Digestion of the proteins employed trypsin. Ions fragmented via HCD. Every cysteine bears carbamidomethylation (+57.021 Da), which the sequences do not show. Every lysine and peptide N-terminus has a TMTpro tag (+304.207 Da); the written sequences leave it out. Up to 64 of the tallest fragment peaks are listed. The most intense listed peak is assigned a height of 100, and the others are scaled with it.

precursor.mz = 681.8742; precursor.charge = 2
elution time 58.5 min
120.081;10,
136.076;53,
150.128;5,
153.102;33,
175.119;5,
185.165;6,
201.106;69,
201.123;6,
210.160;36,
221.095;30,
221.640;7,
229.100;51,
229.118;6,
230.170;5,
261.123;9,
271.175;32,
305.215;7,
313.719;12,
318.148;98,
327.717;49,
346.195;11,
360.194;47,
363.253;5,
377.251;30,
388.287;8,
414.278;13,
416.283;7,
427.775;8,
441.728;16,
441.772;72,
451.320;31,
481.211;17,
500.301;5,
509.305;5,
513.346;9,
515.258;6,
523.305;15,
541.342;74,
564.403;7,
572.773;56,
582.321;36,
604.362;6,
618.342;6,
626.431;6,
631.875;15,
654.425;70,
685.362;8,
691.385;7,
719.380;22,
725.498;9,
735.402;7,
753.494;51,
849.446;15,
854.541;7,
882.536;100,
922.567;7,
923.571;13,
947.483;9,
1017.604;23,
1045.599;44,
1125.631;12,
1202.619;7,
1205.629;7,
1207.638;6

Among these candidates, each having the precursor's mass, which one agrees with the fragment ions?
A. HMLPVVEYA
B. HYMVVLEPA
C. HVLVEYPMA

HVLVEYPMA, option C. Matched b and y ion counts: 1 for A, 0 for B and 11 for C.

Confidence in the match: 0.99
Annotated peaks: 221.095 = y2; 318.148 = y3; 481.211 = y4; 541.342 = b2; 654.425 = b3; 753.494 = b4; 377.251 = b4++; 882.536 = b5; 441.772 = b5++; 1045.599 = b6; 523.305 = b6++; 414.278 = a1; 513.346 = a2; 626.431 = a3; 725.498 = a4; 854.541 = a5; 1017.604 = a6; 201.106 = internal PM-CO; 201.123 = internal VE-CO; 229.100 = internal PM; 229.118 = internal VE; 261.123 = internal YP; 136.076 = immonium Y; 305.215 = whole tag